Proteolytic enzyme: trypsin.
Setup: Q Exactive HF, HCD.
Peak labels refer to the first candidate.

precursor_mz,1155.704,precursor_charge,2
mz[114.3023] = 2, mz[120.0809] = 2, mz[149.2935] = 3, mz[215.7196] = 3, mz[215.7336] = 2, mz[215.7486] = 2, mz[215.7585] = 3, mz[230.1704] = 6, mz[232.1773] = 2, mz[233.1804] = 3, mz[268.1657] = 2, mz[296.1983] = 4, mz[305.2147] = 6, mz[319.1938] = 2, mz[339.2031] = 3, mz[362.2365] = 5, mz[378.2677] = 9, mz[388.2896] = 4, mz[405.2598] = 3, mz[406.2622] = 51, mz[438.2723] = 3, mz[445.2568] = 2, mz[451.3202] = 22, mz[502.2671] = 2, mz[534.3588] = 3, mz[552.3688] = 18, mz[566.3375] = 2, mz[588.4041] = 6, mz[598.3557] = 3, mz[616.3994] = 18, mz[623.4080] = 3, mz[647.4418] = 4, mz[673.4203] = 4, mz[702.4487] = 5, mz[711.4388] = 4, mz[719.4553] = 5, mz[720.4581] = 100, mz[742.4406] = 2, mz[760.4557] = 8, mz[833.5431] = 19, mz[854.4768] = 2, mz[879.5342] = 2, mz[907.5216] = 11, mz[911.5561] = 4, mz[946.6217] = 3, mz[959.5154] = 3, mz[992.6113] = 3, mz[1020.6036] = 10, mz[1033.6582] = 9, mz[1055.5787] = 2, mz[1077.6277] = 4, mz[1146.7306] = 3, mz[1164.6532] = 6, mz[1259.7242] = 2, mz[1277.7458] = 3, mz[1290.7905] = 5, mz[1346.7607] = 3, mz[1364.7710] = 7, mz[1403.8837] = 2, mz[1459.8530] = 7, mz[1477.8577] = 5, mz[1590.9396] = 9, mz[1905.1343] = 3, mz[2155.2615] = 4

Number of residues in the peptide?
17 residues long.

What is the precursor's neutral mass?
Applying (m/z − 1.00728) × 2 yields 2309.393 Da.

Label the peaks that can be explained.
[(451.32, "y1 +K[TMTpro]"), (552.37, "y2 +T"), (623.41, "y3 +A"), (720.46, "y4 +P"), (833.54, "y5 +L"), (946.62, "y6 +L"), (1033.66, "y7 +S"), (1146.73, "y8 +L"), (1290.79, "y10 +GS"), (1403.88, "y11 +L"), (702.45, "y11(2+)"), (1905.13, "y16"), (406.26, "b1 +[TMTpro]-T"), (616.40, "b3 +PI"), (673.42, "b4 +G"), (760.46, "b5 +S"), (907.52, "b6 +F"), (1020.60, "b7 +L"), (1077.63, "b8 +G"), (1164.65, "b9 +S"), (1277.75, "b10 +L"), (1364.77, "b11 +S"), (1477.86, "b12 +L"), (1590.94, "b13 +L"), (534.36, "y2-18"), (742.44, "b5-18"), (1259.72, "b10-18"), (1346.76, "b11-18"), (1459.85, "b12-18"), (378.27, "a1"), (588.40, "a3"), (992.61, "a7"), (268.17, "PIG internal"), (502.27, "PIGSF internal"), (120.08, "immonium F"), (305.21, "tag ion")]

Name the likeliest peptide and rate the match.
1. [TMTpro]-TPIGSFLGSLSLLPATK[TMTpro], 0.99